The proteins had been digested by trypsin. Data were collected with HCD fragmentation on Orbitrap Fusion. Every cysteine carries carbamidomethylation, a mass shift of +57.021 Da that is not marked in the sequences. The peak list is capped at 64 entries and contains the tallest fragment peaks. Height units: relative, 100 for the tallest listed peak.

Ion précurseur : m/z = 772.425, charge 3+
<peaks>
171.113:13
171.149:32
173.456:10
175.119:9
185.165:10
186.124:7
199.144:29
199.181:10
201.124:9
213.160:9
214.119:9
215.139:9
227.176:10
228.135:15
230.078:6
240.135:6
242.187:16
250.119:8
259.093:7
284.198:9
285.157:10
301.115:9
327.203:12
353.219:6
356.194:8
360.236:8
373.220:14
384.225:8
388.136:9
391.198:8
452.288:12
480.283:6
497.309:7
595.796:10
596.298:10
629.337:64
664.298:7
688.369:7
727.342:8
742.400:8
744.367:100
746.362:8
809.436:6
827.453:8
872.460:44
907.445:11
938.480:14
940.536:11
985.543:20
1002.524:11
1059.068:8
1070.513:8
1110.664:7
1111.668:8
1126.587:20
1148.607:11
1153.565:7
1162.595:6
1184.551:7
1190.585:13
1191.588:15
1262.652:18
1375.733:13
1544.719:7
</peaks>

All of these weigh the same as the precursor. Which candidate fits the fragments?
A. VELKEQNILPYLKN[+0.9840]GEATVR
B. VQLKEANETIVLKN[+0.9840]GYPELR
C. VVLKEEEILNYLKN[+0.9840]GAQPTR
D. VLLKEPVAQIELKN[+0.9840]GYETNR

Candidate C, VVLKEEEILNYLKN[+0.9840]GAQPTR. b and y ions matched in the spectrum: 1 for A, 2 for B, 17 for C and 2 for D.

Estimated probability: 0.99
What each peak is: 171.149: a2 | 175.119: y1 | 185.165: VL-CO internal | 199.144: b2 | 199.181: IL-CO internal | 213.160: VL internal | 227.176: IL internal | 228.135: LN internal | 242.187: LK internal | 259.093: EE internal | 356.194: y3-NH3 | 373.220: y3 | 388.136: EEE internal | 391.198: LNY internal | 629.337: y6 | 688.369: y12²⁺ | 727.342: y7-NH3 | 744.367: y7 | 809.436: y14²⁺ | 827.453: b7 | 872.460: y8 | 938.480: y16²⁺ | 940.536: b8 | 985.543: y9 | 1002.524: y17²⁺ | 1059.068: y18²⁺ | 1148.607: y10 | 1262.652: y11 | 1375.733: y12